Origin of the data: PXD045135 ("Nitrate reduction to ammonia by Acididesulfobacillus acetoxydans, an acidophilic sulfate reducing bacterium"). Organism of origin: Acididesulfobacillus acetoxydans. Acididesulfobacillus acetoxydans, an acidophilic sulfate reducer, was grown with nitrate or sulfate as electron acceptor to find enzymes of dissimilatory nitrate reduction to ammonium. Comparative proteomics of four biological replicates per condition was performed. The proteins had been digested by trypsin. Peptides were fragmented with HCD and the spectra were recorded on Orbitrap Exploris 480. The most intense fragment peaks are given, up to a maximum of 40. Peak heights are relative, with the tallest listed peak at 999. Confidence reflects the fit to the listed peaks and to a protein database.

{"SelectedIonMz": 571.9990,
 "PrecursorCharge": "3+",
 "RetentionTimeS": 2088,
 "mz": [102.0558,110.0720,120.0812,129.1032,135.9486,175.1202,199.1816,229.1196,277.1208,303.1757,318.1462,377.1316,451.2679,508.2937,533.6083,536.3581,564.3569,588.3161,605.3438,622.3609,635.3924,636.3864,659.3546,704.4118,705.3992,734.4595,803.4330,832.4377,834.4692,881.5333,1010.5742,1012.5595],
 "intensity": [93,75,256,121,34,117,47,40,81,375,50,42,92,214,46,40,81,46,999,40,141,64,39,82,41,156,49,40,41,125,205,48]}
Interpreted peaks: 175.1202 (y1), 508.2937 (y4), 605.3438 (y5), 303.1757 (y5++), 704.4118 (y6), 451.2679 (b4), 564.3569 (b5), 635.3924 (b6), 734.4595 (b7), 881.5333 (b8), 1010.5742 (b9), 588.3161 (y5-NH3), 199.1816 (a2), 536.3581 (a5), 229.1196 (int EV), 277.1208 (int FE), 318.1462 (int PGY), 102.0558 (immonium E), 110.0720 (immonium H), 120.0812 (immonium F)
Candidate sequences:
- LLSHLAVFEVPGYLR: almost certain, 99%
Mods: none; Theoretical neutral mass: 1712.9614 Da; Precursor mass error: +8.0 ppm; Matched intensity: 85%; Bonds covered: 9 of 14; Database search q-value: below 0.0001; Protein match: Phosphate acetyltransferase (DEACI_0618, A0A8S0WEB2); Location: 122-136; Protein's organism: Acididesulfobacillus acetoxydans; Neutral mass: 1712.975 Da; Order not fixed by the main ion series: L1-H4, G12-L14